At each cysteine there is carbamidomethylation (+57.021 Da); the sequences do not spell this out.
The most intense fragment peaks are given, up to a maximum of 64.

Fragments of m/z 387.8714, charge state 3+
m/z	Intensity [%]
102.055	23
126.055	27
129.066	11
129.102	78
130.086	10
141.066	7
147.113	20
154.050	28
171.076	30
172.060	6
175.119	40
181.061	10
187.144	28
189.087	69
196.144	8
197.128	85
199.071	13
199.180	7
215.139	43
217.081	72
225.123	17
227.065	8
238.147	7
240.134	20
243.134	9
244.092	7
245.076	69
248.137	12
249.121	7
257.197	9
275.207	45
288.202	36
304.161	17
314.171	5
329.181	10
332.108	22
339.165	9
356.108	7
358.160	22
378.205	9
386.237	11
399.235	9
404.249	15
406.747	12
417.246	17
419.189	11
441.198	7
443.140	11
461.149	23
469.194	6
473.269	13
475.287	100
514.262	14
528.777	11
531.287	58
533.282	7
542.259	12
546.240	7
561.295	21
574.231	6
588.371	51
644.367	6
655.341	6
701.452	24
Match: SEDELIAEKK
Certainty: confident, 99%
Calculated monoisotopic mass: 1160.5925 Da
Explained intensity: 49%
Bonds covered: 8 of 9
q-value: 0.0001
Observed mass: 1160.592 Da
Peak labels: 102.055 [Imm-E], 129.102 [y_1-H2O], 130.086 [y_1-NH3], 147.113 [y_1], 189.087 [a_2], 199.071 [b_2-H2O], 217.081 [b_2], 238.147 [y_4++], 257.197 [y_2-H2O], 275.207 [y_2], 314.171 [int(IAE)], 329.181 [int(AEK)], 332.108 [b_3], 358.160 [int(DEL)], 386.237 [y_3-H2O], 404.249 [y_3], 406.747 [y_7-H2O++], 443.140 [b_4-H2O], 461.149 [b_4], 473.269 [y_8++], 475.287 [y_4], 528.777 [y_9-H2O++], 546.240 [a_5], 574.231 [b_5], 588.371 [y_5], 701.452 [y_6]

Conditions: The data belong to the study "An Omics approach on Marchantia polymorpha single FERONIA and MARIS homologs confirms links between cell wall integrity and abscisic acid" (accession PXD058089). Origin (species): Marchantia polymorpha. The sample: run type: fraction series; material: thallus with rhizoids; pooled conditions: Tak-1, Tak-2, Mpfer-1, Mpmri-1; extract: strong cation exchange fractionation; fraction: SCX fraction 5. Protease used: trypsin. Acquired on Q Exactive Plus with HCD.